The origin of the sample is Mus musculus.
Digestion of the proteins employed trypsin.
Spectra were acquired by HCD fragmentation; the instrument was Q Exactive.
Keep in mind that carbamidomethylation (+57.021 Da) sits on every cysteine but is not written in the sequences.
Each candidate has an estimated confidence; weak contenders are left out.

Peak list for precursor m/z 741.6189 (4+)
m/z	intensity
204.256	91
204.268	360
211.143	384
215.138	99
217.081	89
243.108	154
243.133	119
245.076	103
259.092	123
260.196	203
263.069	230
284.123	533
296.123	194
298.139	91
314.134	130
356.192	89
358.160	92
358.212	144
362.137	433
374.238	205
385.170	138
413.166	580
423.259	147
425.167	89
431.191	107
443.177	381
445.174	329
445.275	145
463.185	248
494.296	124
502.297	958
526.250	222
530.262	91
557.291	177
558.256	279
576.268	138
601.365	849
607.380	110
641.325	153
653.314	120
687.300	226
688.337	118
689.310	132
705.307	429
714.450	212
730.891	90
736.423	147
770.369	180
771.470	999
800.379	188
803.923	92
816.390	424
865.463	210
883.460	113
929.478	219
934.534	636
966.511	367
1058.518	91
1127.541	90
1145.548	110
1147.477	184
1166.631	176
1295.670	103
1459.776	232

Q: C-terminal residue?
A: It is lysine (K).

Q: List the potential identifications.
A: M[+15.9949]DVTIEPSEEPLFPADELYGIVGANLK
Estimated probability: 0.99
Not ruled out: none

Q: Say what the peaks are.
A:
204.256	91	unassigned
204.268	360	unassigned
211.143	384	int PL
215.138	99	int TI
217.081	89	int SE
243.108	154	int GAN
243.133	119	int IE
245.076	103	int DE
259.092	123	int EE
260.196	203	y2
263.069	230	b2
284.123	533	int PAD
296.123	194	int EPS-H2O
298.139	91	b3-CH4SO
314.134	130	int EPS
356.192	89	int GANL
358.160	92	int DEL
358.212	144	int PLF
362.137	433	b3
374.238	205	y3
385.170	138	unassigned
413.166	580	int PADE
423.259	147	unassigned
425.167	89	unassigned
431.191	107	int FPAD
443.177	381	int EPSE
445.174	329	b4-H2O
445.275	145	y4
463.185	248	b4
494.296	124	unassigned
502.297	958	y5
526.250	222	int PADEL
530.262	91	unassigned
557.291	177	unassigned
558.256	279	b5-H2O
576.268	138	b5
601.365	849	y6
607.380	110	unassigned
641.325	153	int PLFPAD
653.314	120	int PSEEPL
687.300	226	b6-H2O
688.337	118	unassigned
689.310	132	int PADELY
705.307	429	b6
714.450	212	y7
730.891	90	unassigned
736.423	147	unassigned
770.369	180	unassigned
771.470	999	y8
800.379	188	unassigned
803.923	92	y15++
816.390	424	unassigned
865.463	210	unassigned
883.460	113	unassigned
929.478	219	unassigned
934.534	636	y9
966.511	367	unassigned
1058.518	91	unassigned
1127.541	90	unassigned
1145.548	110	unassigned
1147.477	184	b10
1166.631	176	unassigned
1295.670	103	unassigned
1459.776	232	y14

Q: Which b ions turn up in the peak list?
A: b2, b3, b4, b5, b6 and b10.

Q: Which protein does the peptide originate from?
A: Methylcrotonoyl-CoA carboxylase beta chain, mitochondrial (Mccc2, Q3ULD5), residues 300 to 326.

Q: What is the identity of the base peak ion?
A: m/z 771.470 is y8: the last 8 residues (GIVGANLK), charge 1+.